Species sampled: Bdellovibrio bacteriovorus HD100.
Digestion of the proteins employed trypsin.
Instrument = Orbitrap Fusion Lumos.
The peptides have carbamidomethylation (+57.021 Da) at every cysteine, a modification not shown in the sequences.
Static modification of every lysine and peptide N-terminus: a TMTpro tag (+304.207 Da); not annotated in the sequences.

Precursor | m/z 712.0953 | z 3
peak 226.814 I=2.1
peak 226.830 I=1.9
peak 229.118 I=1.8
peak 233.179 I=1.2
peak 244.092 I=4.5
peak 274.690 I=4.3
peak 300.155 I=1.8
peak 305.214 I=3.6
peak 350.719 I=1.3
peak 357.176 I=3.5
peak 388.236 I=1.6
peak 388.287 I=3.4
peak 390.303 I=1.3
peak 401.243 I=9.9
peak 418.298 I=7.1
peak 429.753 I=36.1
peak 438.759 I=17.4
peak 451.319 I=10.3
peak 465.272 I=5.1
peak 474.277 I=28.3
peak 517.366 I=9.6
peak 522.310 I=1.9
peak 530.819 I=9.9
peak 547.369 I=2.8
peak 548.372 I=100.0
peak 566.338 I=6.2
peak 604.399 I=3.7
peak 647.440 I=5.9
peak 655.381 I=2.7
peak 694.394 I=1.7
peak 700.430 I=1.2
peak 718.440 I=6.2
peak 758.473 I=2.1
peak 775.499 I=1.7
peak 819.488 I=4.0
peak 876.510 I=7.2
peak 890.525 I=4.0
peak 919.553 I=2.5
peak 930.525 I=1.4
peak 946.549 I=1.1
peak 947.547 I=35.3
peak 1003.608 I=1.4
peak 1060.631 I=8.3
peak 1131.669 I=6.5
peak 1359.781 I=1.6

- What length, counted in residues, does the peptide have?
  15 amino acid residues.

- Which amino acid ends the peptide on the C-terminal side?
  K, that is, lysine.

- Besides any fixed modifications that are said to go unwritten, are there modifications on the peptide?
  Modifications to report: none.

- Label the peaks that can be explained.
  229.118 int LD, 244.092 int DQ, 274.690 y2 2+, 300.155 int ALD, 305.214 intact tag, 357.176 int LDQ, 390.303 a1, 418.298 b1, 451.319 y1, 517.366 b2, 548.372 y2, 604.399 b3, 647.440 y3, 700.430 b4-H2O, 718.440 b4, 758.473 y4-NH3, 775.499 y4, 819.488 b5, 876.510 b6, 890.525 y5, 919.553 a7, 930.525 b7-NH3, 947.547 b7, 1003.608 y6, 1060.631 b8, 1131.669 b9, 1359.781 b11

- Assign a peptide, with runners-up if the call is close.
  1) IVSNTGALALDQVPK [confident]

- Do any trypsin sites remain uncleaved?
  Count: 0.

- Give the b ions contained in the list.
  b1, b2, b3, b4, b5, b6, b7, b8, b9 and b11.

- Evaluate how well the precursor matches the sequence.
  The error is -0.6 ppm relative to the theoretical m/z of 712.0958.